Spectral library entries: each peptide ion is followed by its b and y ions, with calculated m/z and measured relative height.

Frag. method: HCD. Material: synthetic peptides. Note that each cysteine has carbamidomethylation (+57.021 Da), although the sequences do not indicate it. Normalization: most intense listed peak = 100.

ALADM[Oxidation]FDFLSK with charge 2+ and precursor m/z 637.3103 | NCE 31
	147.113, 16 (y1)
	185.128, 100 (b2)
	234.145, 40 (y2)
	256.166, 14 (b3)
	347.229, 15 (y3)
	371.193, 6 (b4)
	452.218, 16 (y7++)
	494.297, 26 (y4)
	509.731, 10 (y8++)
	545.250, 12 (y9++)
	601.792, 10 (y10++)
	609.324, 25 (y5)
	756.393, 50 (y6)
	903.428, 28 (y7)
	1018.455, 50 (y8)
	1089.492, 91 (y9)

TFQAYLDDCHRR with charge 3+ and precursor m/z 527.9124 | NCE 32
	175.119, 12 (y1)
	249.123, 14 (b2)
	314.658, 24 (y4++)
	372.172, 29 (y5++)
	377.182, 4 (b3)
	429.685, 9 (y6++)
	448.219, 2 (b4)
	468.279, 1 (y3)
	486.227, 14 (y7++)
	567.759, 33 (y8++)
	603.278, 88 (y9++)
	611.282, 2 (b5)
	628.310, 8 (y4)
	667.307, 100 (y10++)
	740.841, 10 (y11++)
	743.337, 3 (y5)
	954.420, 2 (b8)

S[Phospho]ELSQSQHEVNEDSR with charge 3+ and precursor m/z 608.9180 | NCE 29
	175.119, 2 (y1)
	262.151, 22 (y2)
	297.048, 4 (b2)
	377.178, 3 (y3)
	410.132, 4 (b3)
	493.220, 6 (y8++)
	506.221, 3 (y4)
	557.250, 2 (y9++)
	600.766, 16 (y10++)
	620.263, 9 (y5)
	664.795, 9 (y11++)
	708.311, 100 (y12++)
	719.332, 10 (y6)
	764.853, 36 (y13++)
	829.374, 4 (y14++)
	848.374, 8 (y7)
	985.433, 7 (y8)
	1200.524, 2 (y10)

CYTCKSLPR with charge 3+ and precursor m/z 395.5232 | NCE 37
	136.589, 4 (y2++)
	175.119, 76 (y1)
	272.172, 71 (y2)
	324.101, 8 (b2)
	380.710, 9 (y6++)
	385.256, 21 (y3)
	425.149, 7 (b3)
	431.234, 8 (y7++)
	472.288, 100 (y4)
	600.383, 42 (y5)
	760.413, 15 (y6)
	861.461, 4 (y7)

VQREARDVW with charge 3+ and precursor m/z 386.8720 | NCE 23
	205.097, 18 (y1)
	228.134, 1 (b2)
	304.166, 1 (y2)
	370.712, 2 (b6++)
	428.225, 81 (b7++)
	466.241, 20 (y7++)
	477.759, 98 (b8++)
	513.278, 2 (b4)
	530.270, 100 (y8++)
	575.294, 1 (y4)
	646.331, 1 (y5)

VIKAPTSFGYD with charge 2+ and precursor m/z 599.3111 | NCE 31
	134.045, 20 (y1)
	213.160, 56 (b2)
	297.108, 87 (y2)
	341.255, 7 (b3)
	354.130, 18 (y3)
	412.292, 38 (b4)
	422.750, 3 (b8++)
	451.261, 10 (b9++)
	501.198, 13 (y4)
	509.345, 2 (b5)
	588.230, 5 (y5)
	610.392, 6 (b6)
	697.424, 13 (b7)
	786.330, 41 (y7)
	844.493, 12 (b8)
	857.368, 27 (y8)
	901.514, 74 (b9)
	985.463, 100 (y9)
	1064.578, 2 (b10)
	1098.547, 14 (y10)

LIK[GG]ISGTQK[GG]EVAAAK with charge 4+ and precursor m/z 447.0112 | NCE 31
	145.097, 2 (y3++)
	147.113, 56 (y1)
	180.616, 3 (y4++)
	218.150, 59 (y2)
	227.175, 42 (b2)
	230.150, 3 (y5++)
	235.160, 11 (b3++)
	289.187, 57 (y3)
	335.218, 2 (b5++)
	360.224, 100 (y4)
	415.740, 11 (y7++)
	459.293, 59 (y5)
	469.313, 45 (b3)
	478.282, 6 (b8++)
	479.769, 8 (y8++)
	520.290, 8 (y13+++)
	530.293, 19 (y9++)
	558.804, 13 (y10++)
	582.397, 8 (b4)
	588.335, 60 (y6)
	602.320, 37 (y11++)
	658.862, 7 (y12++)
	827.499, 3 (b7)
	830.473, 28 (y7)
	958.532, 5 (y8)
	1203.633, 3 (y11)